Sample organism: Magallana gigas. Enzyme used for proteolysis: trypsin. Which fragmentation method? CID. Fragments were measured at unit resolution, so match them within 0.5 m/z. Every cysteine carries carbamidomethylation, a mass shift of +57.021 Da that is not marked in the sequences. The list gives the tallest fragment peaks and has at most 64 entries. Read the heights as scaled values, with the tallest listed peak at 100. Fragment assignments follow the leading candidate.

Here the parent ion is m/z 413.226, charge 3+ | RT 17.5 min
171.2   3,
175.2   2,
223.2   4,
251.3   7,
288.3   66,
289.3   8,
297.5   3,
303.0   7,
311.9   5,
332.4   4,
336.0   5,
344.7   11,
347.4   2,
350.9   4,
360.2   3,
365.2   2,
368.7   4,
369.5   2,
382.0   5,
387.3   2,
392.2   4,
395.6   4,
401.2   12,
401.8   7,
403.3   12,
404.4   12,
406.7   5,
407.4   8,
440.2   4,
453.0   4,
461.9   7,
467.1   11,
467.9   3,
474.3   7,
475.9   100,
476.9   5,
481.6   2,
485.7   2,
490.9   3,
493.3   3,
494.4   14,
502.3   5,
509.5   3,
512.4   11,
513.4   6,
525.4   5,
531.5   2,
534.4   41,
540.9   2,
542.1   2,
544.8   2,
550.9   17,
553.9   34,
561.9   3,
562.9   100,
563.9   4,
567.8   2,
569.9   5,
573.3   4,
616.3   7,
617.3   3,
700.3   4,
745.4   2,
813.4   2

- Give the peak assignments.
  175.2 is y1; 288.3 is y2; 403.3 is y3; 502.3 is y4; 616.3 is y5; 745.4 is y6; 494.4 is y8++; 550.9 is y9++; 251.3 is b2; 365.2 is b3; 493.3 is b4; 475.9 is b8++; 223.2 is a2; 467.1 is b8-H2O++ or b8-NH3++; 407.4 is parent-H2O+++; 617.3 is y5 13C

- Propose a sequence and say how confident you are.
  {"HLNKENVDLR": "99%"}